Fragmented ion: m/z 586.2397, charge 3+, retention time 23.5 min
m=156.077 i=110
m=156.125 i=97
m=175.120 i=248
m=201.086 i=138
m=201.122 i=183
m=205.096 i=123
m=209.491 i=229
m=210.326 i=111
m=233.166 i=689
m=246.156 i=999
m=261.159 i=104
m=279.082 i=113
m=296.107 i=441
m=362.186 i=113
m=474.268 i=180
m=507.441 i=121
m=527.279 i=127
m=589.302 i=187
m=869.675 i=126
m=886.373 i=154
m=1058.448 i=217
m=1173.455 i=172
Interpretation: FIC(+57.02)YDGDC(+57.02)HDLDAR 0.99
Error: -0.5 ppm
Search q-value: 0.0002
Source protein: Disintegrin and metalloproteinase domain-containing protein 32 (ADAM32, Q8TC27)
Residues: 488-501
Species: Homo sapiens
Observed mass: 1755.697 Da
Order not shown by the fragments: F1-I2, C3-Y4, G6-D7, C8-H9, L11-D12
Peaks accounted for:
175.120 → y(1)
233.166 → a(2)
246.156 → y(2)
261.159 → b(2)
474.268 → y(4)
589.302 → y(5)
886.373 → y(7)
1058.448 → y(9)
1173.455 → y(10)

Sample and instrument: Derived from Homo sapiens. Conditions of this sample: material: spermatozoa; clinical group: healthy normozoospermic fertile. Proteins were digested with trypsin. Spectra from Q Exactive HF.